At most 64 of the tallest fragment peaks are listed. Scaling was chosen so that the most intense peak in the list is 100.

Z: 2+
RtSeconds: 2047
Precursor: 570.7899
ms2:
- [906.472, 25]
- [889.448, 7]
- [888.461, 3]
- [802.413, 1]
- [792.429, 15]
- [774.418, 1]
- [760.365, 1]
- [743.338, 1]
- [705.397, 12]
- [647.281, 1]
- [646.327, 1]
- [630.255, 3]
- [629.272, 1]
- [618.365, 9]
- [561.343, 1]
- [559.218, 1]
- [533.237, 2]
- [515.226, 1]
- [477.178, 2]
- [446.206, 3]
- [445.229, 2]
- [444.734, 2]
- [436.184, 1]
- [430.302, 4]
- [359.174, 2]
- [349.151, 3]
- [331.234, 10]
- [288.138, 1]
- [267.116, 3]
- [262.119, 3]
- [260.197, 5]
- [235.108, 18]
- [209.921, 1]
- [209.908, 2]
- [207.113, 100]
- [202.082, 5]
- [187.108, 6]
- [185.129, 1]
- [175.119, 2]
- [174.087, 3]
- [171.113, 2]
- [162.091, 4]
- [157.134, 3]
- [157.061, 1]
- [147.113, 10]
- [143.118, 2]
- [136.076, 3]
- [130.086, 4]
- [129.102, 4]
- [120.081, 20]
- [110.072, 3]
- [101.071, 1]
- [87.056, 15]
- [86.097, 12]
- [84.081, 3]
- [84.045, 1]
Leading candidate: SFNSSGMVAIK
Match confidence: 99%
Elemental formula: C49H81N13O16S
Monoisotopic mass: 1139.5645 Da
Error: +0.7 ppm
Bonds covered: 9 of 10
Protein: Cell division protein FtsA (ftsA, Q0K6M8)
Neutral mass: 1139.565 Da
Residues the ladder does not order: S1-F2
Assigned peaks:
84.081  immonium K-NH3
86.097  immonium L/I
87.056  immonium N
120.081  immonium F
129.102  y1-H2O
130.086  y1-NH3
143.118  internal VA-CO
147.113  y1
157.134  internal AI-CO
171.113  internal VA
174.087  internal NS-CO
185.129  internal AI
202.082  internal NS
207.113  a2
235.108  b2
260.197  y2
262.119  internal FN
288.138  internal GMV
331.234  y3
349.151  b3
359.174  internal GMVA
430.302  y4
436.184  b4
444.734  y9-H2O²⁺
445.229  y9-NH3²⁺
561.343  y5
618.365  y6
705.397  y7
774.418  y8-H2O
792.429  y8
888.461  y9-H2O
889.448  y9-NH3
906.472  y9

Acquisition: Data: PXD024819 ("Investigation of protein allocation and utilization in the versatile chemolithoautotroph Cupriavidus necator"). The sample derives from Cupriavidus necator H16. Protease used: trypsin. Mass spectrometer: Q Exactive HF. Fragmentation method: HCD.